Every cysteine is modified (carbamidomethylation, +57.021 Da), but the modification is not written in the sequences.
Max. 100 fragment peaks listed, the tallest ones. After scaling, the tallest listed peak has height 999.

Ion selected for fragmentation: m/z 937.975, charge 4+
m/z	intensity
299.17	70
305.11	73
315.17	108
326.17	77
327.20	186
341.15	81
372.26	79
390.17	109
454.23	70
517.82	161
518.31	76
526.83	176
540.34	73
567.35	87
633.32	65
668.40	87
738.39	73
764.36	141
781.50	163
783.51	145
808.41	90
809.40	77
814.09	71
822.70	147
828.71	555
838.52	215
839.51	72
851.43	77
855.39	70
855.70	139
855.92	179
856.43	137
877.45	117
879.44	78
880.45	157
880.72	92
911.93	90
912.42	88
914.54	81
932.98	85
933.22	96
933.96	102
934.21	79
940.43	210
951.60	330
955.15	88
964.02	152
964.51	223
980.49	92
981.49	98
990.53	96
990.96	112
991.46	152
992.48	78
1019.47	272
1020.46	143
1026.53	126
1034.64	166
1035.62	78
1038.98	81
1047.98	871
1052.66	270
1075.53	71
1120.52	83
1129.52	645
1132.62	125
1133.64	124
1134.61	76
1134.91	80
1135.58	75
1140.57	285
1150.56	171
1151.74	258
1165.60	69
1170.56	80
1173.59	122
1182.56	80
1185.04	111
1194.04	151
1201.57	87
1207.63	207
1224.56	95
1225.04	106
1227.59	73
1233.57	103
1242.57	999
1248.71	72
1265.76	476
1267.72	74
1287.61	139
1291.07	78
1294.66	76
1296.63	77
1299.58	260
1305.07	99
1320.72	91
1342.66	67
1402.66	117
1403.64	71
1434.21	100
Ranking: {"KLGQLGALGITVNPEYGGTGGSYLDHCIIMEELSR": 0.99}
PTMs: only the fixed ones; Chemical formula: C163H262N44O53S2; Monoisotopic mass: 3747.8600 Da; Matched intensity: 60%; Backbone bonds with an ion: 22 of 34; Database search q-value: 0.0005; Organism: Psylliodes chrysocephalus
Fragment annotation: y5 633.32, y6 764.36, y7 877.45, y8 990.53, y9 1150.56, y10 1287.61, y11 1402.66, y15++ 911.93, y16++ 940.43, y17++ 990.96, y18++ 1019.47, y19++ 1047.98, y20++ 1129.52, y21++ 1194.04, y22++ 1242.57, y22+++ 828.71, y23++ 1299.58, b5 540.34, b7 668.40, b8 781.50, b9 838.52, b10 951.60, b11 1052.66, b11++ 526.83, b13 1265.76, b20++ 964.02, y19-H2O++ 1038.98, y20-H2O++ 1120.52, y21-H2O++ 1185.04, y22-H2O++ 1233.57, y23-NH3++ 1291.07, b11-H2O 1034.64, b11-NH3 1035.62, b11-H2O++ 517.82, b11-NH3++ 518.31, b12-H2O++ 567.35, b13-NH3 1248.71, b24-NH3++ 1165.60, LGQ internal 299.17, TVN internal 315.17, NPE internal 341.15, PEY internal 390.17, b20++ isotope 964.51, y17++ isotope 991.46

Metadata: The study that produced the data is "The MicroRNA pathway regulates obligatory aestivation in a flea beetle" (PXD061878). Species of origin: Psylliodes chrysocephalus. Proteins were subjected to digestion with trypsin. Precursors were fragmented using HCD; instrument: Q Exactive.